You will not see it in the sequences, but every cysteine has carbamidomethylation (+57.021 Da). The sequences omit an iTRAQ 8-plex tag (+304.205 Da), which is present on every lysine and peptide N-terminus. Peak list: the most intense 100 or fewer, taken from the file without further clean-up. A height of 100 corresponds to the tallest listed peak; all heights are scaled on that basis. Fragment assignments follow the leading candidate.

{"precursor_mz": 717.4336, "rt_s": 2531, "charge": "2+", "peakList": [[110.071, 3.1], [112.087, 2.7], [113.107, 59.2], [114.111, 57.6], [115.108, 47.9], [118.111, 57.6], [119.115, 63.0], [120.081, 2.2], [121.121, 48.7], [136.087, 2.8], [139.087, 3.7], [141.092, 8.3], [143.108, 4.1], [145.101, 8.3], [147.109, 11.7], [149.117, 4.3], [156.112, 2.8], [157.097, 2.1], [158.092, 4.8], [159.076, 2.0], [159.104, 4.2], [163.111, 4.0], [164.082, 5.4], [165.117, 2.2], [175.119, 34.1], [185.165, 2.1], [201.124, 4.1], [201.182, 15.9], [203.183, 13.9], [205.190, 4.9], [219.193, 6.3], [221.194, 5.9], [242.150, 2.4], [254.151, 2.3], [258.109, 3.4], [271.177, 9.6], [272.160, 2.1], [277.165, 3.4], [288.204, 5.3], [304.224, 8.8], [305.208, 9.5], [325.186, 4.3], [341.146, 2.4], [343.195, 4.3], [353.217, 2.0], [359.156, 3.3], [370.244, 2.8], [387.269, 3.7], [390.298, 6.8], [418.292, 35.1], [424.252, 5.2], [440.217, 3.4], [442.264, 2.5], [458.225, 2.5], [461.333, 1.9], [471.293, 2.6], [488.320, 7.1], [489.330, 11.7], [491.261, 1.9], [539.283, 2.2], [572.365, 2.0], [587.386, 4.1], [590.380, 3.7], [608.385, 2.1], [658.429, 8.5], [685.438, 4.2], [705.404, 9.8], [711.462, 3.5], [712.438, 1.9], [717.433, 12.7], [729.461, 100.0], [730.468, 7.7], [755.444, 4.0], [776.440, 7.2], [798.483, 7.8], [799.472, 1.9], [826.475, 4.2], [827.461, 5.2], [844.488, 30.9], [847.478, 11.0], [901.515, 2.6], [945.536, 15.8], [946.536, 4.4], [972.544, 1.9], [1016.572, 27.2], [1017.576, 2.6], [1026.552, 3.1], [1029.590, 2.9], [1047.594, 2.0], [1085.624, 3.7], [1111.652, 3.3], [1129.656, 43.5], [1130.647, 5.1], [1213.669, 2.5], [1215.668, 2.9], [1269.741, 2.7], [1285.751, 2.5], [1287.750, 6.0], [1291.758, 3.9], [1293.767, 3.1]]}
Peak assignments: Imm-R-NH3 at 112.087 | tag reporter at 113.107 | tag reporter at 114.111 | tag reporter at 115.108 | tag reporter at 118.111 | tag reporter at 119.115 | tag reporter at 121.121 | y1-NH3 at 158.092 | y1 at 175.119 | int(VT) at 201.124 | int(AAV) at 242.150 | int(AVT-H2O) at 254.151 | int(N[Deamidated]AA) at 258.109 | y2-NH3 at 271.177 | int(AVT) at 272.160 | y2 at 288.204 | int(AAVT) at 343.195 | int(ATN[Deamidated]A) at 359.156 | y3-NH3 at 370.244 | y3 at 387.269 | a1 at 390.298 | b1 at 418.292 | a2 at 461.333 | y4-NH3 at 471.293 | y4 at 488.320 | b2 at 489.330 | b3-H2O at 572.365 | y5 at 587.386 | b3 at 590.380 | y6 at 658.429 | b4 at 705.404 | y7-H2O at 711.462 | y7-NH3 at 712.438 | p²⁺ at 717.433 | y7 at 729.461 | y7 M+1 at 730.468 | b5 at 776.440 | y8-H2O at 826.475 | y8-NH3 at 827.461 | y8 at 844.488 | b6 at 847.478 | y9 at 945.536 | y9 M+1 at 946.536 | y10 at 1016.572 | y10 M+1 at 1017.576 | b8-H2O at 1029.590 | b8 at 1047.594 | b9-NH3 at 1129.656
Top candidate: LATN[Deamidated]AAVTVLR
Estimated confidence: 99%
Calculated monoisotopic mass: 1432.8556 Da; Precursor mass error: -2.1 ppm; Matched intensity: 77%; Source protein: T-complex protein 1 subunit theta (CCT8, A0A452F2N4); Species: Capra hircus; Observed mass: 1432.853 Da; Order not shown by the fragments: none

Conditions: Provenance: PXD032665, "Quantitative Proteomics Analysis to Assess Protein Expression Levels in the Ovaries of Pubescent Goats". Organism of origin: Capra hircus. Experimental condition: strain: Anhui white goat; material: ovary; itraq mix: prepubertal and pubertal ovaries. Digestion of the proteins employed trypsin. These spectra were measured on Q Exactive HF.